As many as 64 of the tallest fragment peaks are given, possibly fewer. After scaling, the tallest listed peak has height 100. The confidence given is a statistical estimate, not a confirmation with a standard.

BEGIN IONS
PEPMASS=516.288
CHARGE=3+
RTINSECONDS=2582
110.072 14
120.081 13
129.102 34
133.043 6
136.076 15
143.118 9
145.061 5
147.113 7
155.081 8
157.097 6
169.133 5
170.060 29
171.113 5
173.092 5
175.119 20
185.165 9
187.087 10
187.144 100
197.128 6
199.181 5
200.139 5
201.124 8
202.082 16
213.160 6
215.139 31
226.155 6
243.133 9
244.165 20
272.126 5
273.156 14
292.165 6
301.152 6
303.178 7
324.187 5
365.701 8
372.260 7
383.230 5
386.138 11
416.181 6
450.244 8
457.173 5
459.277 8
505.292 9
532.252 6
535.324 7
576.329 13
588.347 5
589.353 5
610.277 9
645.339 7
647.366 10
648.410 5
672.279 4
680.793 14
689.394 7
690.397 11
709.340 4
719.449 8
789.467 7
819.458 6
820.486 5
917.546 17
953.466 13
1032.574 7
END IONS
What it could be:
1. TLSGGVDPTALYKPK (confidence 0.99)
Elemental formula: C70H115N17O22
Monoisotopic mass: 1545.8403 Da
Matched intensity: 45%
Backbone bonds with an ion: 10 of 14
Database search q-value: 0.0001
Peak labels:
m/z 129.102: y1-H2O
m/z 136.076: imm Y
m/z 147.113: y1
m/z 187.144: a2
m/z 197.128: b2-H2O
m/z 202.082: internal SGG
m/z 215.139: b2
m/z 226.155: y2-H2O
m/z 244.165: y2
m/z 301.152: internal SGGV
m/z 372.260: y3
m/z 383.230: internal PTAL
m/z 459.277: y8(2+)
m/z 535.324: y4
m/z 648.410: y5
m/z 719.449: y6
m/z 820.486: y7
m/z 917.546: y8
m/z 1032.574: y9
Likely also present: EAAGEHPFVC[Carbamidomethyl]FGAR/3 at m/z 516.57, with y1 175.119, b3 272.126, y3 303.178, y4 450.244, y5 610.277, y6 709.340, y8 953.466

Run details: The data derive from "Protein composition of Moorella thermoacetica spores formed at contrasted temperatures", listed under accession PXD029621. The sample is from Moorella thermoacetica ATCC 39073. The sample: strain: ATCC 39073; material: spores; treatment: sporulation at 55 °C; medium: meat liver agar; extract: total spore protein extract. The digesting enzyme was trypsin. Acquired on Exactive Plus with HCD.